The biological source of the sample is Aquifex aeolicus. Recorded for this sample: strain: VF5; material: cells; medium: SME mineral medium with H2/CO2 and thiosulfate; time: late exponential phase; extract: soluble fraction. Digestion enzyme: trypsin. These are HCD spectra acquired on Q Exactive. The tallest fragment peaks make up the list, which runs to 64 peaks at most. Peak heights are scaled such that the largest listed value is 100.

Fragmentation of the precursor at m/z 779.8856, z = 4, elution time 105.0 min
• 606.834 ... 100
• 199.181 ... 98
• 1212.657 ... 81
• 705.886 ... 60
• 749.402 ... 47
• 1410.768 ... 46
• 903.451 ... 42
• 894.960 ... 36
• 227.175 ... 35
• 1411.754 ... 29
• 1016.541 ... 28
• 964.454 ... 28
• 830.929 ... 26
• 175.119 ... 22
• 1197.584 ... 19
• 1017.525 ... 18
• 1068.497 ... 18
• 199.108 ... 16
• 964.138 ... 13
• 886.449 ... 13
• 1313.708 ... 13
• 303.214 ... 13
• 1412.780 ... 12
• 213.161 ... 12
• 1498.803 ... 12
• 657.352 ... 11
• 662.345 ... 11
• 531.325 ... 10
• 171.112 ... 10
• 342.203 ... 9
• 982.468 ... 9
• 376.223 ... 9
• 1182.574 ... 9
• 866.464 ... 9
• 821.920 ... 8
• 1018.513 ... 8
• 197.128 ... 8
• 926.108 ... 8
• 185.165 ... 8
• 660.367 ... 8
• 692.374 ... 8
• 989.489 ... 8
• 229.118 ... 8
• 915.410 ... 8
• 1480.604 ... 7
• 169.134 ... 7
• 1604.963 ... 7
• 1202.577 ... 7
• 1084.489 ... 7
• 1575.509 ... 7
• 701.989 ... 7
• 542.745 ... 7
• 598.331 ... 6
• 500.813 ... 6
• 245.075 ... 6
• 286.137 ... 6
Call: LLDEDKGPNTGGMGAYSPTPVINEEVEKR - very strong, 99%
PTMs: none
Molecular formula: C133H214N36O48S
Calculated monoisotopic mass: 3115.5132 Da
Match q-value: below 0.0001
Protein match: Phosphoribosylamine--glycine ligase (purD, O66949)
Protein positions: 216-244
Precursor neutral mass: 3115.513 Da
Stretches of unproven order: E4-N9, T10-G12, P20-V21, N23-E24, V26-E27
Annotated peaks: {"y10(2+)": 606.834, "a2": 199.181, "y10": 1212.657, "y12(2+)": 705.886, "y13(2+)": 749.402, "y12": 1410.768, "y7": 903.451, "y16(2+)": 894.960, "b2": 227.175, "y8": 1016.541, "y14(2+)": 830.929, "y1": 175.119, "b12": 1197.584, "int. PT": 199.108, "y27(3+)": 964.138, "y16-NH3(2+)": 886.449, "y11": 1313.708, "y2": 303.214, "int. VI": 213.161, "y11(2+)": 657.352, "y4": 531.325, "int. PT-CO": 171.112, "b3": 342.203, "b9": 982.468, "y15(2+)": 866.464, "y14-H2O(2+)": 821.920, "int. PV": 197.128, "int. VI-CO": 185.165, "y5": 660.367, "int. LD": 229.118, "int. PV-CO": 169.134, "y10-NH3(2+)": 598.331, "int. DE": 245.075}